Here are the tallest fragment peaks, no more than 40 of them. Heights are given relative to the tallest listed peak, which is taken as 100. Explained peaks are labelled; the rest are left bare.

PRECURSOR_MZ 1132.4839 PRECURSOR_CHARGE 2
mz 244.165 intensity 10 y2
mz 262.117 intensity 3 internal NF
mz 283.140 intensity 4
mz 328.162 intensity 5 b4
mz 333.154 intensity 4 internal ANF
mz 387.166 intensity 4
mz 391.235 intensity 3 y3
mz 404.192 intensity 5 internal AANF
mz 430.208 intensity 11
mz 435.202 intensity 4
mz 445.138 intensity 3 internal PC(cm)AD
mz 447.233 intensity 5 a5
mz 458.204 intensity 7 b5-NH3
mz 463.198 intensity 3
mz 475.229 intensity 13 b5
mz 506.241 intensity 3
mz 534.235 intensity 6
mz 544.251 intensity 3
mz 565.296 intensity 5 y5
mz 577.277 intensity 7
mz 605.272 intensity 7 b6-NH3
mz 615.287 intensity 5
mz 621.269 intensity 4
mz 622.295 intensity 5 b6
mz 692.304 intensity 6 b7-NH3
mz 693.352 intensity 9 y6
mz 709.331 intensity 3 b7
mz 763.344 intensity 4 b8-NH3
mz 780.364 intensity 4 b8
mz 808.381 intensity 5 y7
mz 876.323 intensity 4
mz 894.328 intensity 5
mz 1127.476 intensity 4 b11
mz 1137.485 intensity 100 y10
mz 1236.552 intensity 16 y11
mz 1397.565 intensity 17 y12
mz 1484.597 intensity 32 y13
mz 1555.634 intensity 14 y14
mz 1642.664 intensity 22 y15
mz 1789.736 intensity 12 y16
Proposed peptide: AAANFFSASC(cm)VPC(cm)ADQSSFPK 99%
PTMs: carboxymethylation on C10 and carboxymethylation on C13
Mass error: -1.3 ppm
Protein match: Serotransferrin (TF, Q29443)
Protein positions: 167-187
Organism: Bos taurus

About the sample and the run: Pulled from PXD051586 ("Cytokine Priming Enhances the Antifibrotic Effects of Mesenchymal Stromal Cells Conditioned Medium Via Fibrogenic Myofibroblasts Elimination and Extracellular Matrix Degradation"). Sample source (organism): Homo sapiens. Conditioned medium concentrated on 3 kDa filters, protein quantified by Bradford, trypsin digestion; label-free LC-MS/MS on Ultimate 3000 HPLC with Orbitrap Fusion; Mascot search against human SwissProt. Experimental condition: strain: adipose-derived mesenchymal stromal cells; material: conditioned medium; treatment: none (resting); extract: proteins retained on 3 kDa filter. Cleaved with trypsin. The instrument was Orbitrap Fusion.